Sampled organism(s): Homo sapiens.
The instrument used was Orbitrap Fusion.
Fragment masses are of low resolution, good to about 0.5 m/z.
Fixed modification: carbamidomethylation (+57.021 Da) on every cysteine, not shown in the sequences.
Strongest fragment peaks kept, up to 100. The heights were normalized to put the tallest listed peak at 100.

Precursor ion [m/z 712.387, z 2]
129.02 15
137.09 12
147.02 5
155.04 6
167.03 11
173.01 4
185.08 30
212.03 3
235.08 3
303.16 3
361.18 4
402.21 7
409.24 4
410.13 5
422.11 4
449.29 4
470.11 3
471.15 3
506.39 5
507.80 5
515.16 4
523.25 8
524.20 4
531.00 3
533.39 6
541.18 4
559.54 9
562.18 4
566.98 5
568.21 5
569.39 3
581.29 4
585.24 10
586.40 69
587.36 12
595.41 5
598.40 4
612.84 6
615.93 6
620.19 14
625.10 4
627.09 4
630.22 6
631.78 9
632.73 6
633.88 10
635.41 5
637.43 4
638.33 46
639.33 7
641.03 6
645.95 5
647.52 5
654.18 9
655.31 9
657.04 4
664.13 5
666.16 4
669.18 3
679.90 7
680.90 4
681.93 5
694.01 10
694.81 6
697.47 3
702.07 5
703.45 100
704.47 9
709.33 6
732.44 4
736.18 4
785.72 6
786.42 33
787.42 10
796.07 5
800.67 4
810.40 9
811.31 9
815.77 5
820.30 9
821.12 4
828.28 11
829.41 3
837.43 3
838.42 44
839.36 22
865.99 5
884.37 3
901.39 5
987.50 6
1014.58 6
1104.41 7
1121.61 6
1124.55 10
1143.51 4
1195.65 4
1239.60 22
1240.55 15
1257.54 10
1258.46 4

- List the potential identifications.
  R(+10)NEIDAEPPAK(+8)R(+10)
Assignment confidence: secure

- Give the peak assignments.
  y1-H2O (167.03); y1 (185.08); y2-H2O (303.16); b3 (410.13); b4 (523.25); b4 isotope (524.20); y5 (586.40); y5 isotope (587.36); b5-H2O (620.19); b5 (638.33); b5 isotope (639.33); y6-H2O (697.47); p-H2O++ (703.45); b6 (709.33); y7 (786.42); y7 isotope (787.42); a7 (810.40); b7-H2O (820.30); b7-H2O isotope (821.12); b7 (838.42); b7 isotope (839.36); y8 (901.39); y9 (1014.58); y10 (1143.51); b11 (1239.60); b11 isotope (1240.55); y11 (1257.54); y11 isotope (1258.46)

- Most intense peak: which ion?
  What appears at m/z 703.45 is p-H2O++, namely the whole peptide after loss of water.